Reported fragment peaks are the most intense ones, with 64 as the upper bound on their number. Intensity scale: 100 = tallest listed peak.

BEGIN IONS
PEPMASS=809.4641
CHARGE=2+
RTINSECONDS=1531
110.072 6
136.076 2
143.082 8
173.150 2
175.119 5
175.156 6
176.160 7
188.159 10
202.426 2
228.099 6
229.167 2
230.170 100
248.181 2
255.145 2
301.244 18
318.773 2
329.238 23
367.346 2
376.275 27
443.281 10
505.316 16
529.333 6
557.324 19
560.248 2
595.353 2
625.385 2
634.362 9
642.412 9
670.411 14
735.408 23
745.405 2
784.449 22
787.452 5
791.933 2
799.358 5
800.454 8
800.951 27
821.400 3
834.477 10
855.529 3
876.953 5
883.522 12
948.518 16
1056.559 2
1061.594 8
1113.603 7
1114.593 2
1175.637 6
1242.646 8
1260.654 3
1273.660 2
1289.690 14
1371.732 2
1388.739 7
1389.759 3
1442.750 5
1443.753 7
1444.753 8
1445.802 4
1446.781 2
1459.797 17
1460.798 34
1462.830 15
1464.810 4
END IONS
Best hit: (tmt)-VNNLNVTEEK(tmt)
Confidence in the match: 0.99
Could also be: none in contention
PTMs: a TMT 6/10/11-plex tag on the N-terminus and a TMT 6/10/11-plex tag on K10
Explained intensity: 66%
Cleavages seen: 9 of 9
From protein: Superoxide dismutase [Mn], mitochondrial (SOD2, P04179)
Precursor neutral mass: 1616.914 Da
Residues whose order the peaks leave open: none
Annotated peaks: whole tag at 230.17; a1 at 301.24; b1 at 329.24; y1 at 376.28; b2 at 443.28; y2 at 505.32; a3 at 529.33; b3 at 557.32; y3 at 634.36; a4 at 642.41; b4 at 670.41; y4 at 735.41; b5 at 784.45; precursor-H2O^2 at 800.45; precursor-NH3^2 at 800.95; y5 at 834.48; a6 at 855.53; b6 at 883.52; y6 at 948.52; y7 at 1061.59; b8 at 1113.60; y8 at 1175.64; b9 at 1242.65; y9 at 1289.69

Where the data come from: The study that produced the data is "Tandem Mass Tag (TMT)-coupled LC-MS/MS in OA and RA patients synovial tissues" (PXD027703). The material is from Homo sapiens. The sample: run type: fraction series; material: synovial tissue; mixed groups: rheumatoid arthritis pools and osteoarthritis pools; extract: high pH reversed-phase peptide fraction. The protease here was trypsin. Fragmentation was carried out by HCD, with Q Exactive as the instrument.